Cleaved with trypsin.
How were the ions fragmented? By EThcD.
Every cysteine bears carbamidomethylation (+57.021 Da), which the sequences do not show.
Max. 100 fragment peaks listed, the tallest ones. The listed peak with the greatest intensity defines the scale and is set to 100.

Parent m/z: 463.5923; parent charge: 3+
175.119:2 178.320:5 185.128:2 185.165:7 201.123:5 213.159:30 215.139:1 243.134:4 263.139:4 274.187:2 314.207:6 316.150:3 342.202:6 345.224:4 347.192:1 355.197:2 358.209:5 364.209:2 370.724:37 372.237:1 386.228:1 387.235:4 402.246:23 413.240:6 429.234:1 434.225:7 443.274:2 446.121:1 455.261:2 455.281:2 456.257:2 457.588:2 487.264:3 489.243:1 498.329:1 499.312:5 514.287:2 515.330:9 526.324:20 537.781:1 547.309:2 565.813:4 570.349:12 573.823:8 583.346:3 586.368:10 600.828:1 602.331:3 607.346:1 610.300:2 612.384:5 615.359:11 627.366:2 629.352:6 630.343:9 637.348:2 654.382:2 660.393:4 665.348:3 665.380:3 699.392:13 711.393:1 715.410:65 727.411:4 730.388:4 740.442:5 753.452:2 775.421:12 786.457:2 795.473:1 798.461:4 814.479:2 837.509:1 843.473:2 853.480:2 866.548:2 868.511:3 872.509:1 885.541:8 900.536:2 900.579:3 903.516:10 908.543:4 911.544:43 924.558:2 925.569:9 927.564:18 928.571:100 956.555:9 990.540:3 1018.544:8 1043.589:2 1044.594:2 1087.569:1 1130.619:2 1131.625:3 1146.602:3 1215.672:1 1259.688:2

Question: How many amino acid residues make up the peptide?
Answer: It has 12 residues.

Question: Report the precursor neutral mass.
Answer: 1387.755 Da = 3 × (m/z − 1.00728).

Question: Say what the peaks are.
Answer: {"y10^2": 573.82, "z3": 372.24, "z4": 487.26, "z5": 615.36, "z6": 730.39, "z7": 843.47, "z8": 956.56, "z9": 1043.59, "z10": 1130.62, "z10^2": 565.81, "b2": 243.13, "c3": 347.19, "c4": 434.23, "c5": 547.31, "c6": 660.39, "c7": 775.42, "c8": 903.52, "c9": 1018.54, "c10": 1146.60, "c11": 1259.69, "c11^2": 630.34, "z9+H": 1044.59, "z10+H": 1131.63, "a2": 215.14, "precursor-H2O^3": 457.59}

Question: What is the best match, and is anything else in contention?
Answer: LESSLLDKDQLK
Match probability: 0.99
Looks chimeric with: LSDPGIGLR (2+), giving y1 175.12, b2 201.12, b3 316.15, y3 345.22, y5 515.33, y6 612.38, y7 727.41